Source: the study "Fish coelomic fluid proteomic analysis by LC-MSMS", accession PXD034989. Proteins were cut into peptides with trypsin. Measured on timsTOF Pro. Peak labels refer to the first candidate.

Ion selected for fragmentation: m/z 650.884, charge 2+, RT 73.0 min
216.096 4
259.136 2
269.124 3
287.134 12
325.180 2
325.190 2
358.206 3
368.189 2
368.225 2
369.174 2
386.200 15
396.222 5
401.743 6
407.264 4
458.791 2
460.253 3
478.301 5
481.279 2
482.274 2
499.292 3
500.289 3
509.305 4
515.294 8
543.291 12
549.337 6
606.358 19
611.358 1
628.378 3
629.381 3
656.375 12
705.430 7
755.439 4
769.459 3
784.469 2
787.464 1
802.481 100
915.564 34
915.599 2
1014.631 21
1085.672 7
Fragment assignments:
* 407.264 = y3 +FLK
* 478.301 = y4 +A
* 549.337 = y5 +A
* 606.358 = y6 +G
* 705.430 = y7 +V
* 802.481 = y8 +P
* 401.743 = y8^2+
* 915.564 = y9 +L
* 1014.631 = y10 +V
* 1085.672 = y11 +A
* 216.096 = b2 +NT
* 287.134 = b3 +A
* 386.200 = b4 +V
* 499.292 = b5 +L
* 269.124 = b3-18
* 368.189 = b4-18
* 369.174 = b4-17
* 481.279 = b5-18
* 259.136 = a3
* 358.206 = a4
* 396.222 = int(PVGAA)
* 543.291 = int(PVGAAF)
Candidate sequences:
- NTAVLPVGAAFLK (0.99)
Elemental formula: C61H101N15O16 | Explained intensity: 82% | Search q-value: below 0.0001 | Residues the ladder does not order: N1-T2, F11-K13